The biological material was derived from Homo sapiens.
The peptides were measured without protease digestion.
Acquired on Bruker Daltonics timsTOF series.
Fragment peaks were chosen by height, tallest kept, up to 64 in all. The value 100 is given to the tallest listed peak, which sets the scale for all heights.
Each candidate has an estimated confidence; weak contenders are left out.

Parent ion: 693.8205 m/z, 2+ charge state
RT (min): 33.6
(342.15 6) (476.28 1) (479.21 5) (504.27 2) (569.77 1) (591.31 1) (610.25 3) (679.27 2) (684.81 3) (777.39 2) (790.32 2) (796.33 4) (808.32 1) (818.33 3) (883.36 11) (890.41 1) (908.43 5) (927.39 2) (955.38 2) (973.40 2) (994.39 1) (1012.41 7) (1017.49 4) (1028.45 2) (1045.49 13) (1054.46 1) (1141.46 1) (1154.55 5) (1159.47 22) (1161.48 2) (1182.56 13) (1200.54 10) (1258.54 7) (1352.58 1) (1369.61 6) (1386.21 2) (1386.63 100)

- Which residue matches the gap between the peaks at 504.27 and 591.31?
  gap=87.04; residue=serine (S); residue mass=87.03

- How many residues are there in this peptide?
  It has 10 residues.

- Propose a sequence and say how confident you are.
  KVFESWMHHW
Match probability: 99%

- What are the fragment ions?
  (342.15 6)[y2] (476.28 1)[a4] (479.21 5)[y3] (504.27 2)[b4] (569.77 1)[?] (591.31 1)[b5] (610.25 3)[y4] (679.27 2)[?] (684.81 3)[precursor-H2O^2] (777.39 2)[b6] (790.32 2)[?] (796.33 4)[y5] (808.32 1)[?] (818.33 3)[?] (883.36 11)[y6] (890.41 1)[b7-H2O] (908.43 5)[b7] (927.39 2)[?] (955.38 2)[?] (973.40 2)[?] (994.39 1)[y7-H2O] (1012.41 7)[y7] (1017.49 4)[a8] (1028.45 2)[b8-NH3] (1045.49 13)[b8] (1054.46 1)[?] (1141.46 1)[y8-H2O] (1154.55 5)[a9] (1159.47 22)[y8] (1161.48 2)[?] (1182.56 13)[b9] (1200.54 10)[?] (1258.54 7)[y9] (1352.58 1)[?] (1369.61 6)[?] (1386.21 2)[?] (1386.63 100)[precursor]